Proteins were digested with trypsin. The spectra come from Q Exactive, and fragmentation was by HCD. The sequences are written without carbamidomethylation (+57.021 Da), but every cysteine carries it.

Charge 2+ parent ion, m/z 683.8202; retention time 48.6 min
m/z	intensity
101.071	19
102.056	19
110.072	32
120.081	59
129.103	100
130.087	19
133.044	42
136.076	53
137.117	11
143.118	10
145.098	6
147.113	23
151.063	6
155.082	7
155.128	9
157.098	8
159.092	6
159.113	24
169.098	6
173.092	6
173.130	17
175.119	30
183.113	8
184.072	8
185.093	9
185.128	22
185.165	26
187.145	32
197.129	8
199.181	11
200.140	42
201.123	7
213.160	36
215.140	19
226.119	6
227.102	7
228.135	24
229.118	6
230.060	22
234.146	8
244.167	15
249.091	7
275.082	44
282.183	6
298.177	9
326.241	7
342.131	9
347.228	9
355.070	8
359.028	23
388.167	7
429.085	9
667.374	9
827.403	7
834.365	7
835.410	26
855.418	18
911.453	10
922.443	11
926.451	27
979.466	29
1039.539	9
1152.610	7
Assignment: CNLGSPEDFLSK (prob. 0.99)
Modified residues: only the fixed ones
Elemental formula: C58H91N15O21S
Mass error: +1.7 ppm
Bond coverage: 7 of 11
Protein: ATP-dependent RNA helicase DHX29 (DHX29, Q7Z478)
Location: 1025-1036
Stretches of unproven order: C1-N2, P6-F9
Peak annotations:
imm(E)	102.06
imm(F)	120.08
y1-H2O+	129.10
y1-NH3+	130.09
a1+	133.04
y1+	147.11
y2+	234.15
b2+	275.08
int PED	342.13
y3+	347.23
b3+	388.17
y7+	835.41
y8+	922.44
y9+	979.47